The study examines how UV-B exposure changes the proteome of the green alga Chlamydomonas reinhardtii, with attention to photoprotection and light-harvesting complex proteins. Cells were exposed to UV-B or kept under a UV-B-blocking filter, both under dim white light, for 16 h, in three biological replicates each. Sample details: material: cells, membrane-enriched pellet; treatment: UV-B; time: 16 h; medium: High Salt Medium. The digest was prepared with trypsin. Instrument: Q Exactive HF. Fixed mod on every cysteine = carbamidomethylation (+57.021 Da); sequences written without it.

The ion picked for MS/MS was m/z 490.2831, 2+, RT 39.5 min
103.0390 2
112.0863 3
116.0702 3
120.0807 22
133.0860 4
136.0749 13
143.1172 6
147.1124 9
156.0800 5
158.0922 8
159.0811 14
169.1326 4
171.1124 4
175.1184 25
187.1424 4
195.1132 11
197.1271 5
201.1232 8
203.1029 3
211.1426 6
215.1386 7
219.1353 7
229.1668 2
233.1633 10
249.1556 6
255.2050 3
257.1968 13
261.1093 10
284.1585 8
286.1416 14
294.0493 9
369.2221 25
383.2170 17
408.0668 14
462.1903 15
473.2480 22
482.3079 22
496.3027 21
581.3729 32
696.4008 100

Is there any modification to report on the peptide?
Yes, the peptide bears acetylation on the N-terminus.

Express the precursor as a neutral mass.
With 1.00728 as the proton mass, (m/z − 1.00728) × 2 = 978.552 Da.

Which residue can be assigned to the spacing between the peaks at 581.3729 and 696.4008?
Gap of 115.0279 observed, consistent with residue mass 115.0269 for aspartate (D).

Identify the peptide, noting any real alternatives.
1. (ac)-AAVDVLPPR, very high, 99%

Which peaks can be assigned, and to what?
696.4008 is y6, 581.3729 is y5, 175.1184 is y1, 369.2221 is y3, 482.3079 is y4, 195.1132 is PP internal, 158.0922 is y1-NH3, 284.1585 is b3, 143.1172 is AV-CO internal, 211.1426 is LP internal, 171.1124 is AV internal, 112.0863 is R-NH3 immonium

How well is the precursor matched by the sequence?
m/z (calc) = 490.2822; error = +1.9 ppm.

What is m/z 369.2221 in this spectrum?
The ion observed at m/z 369.2221 is y3. It represents the last 3 residues (PPR), charge 1+.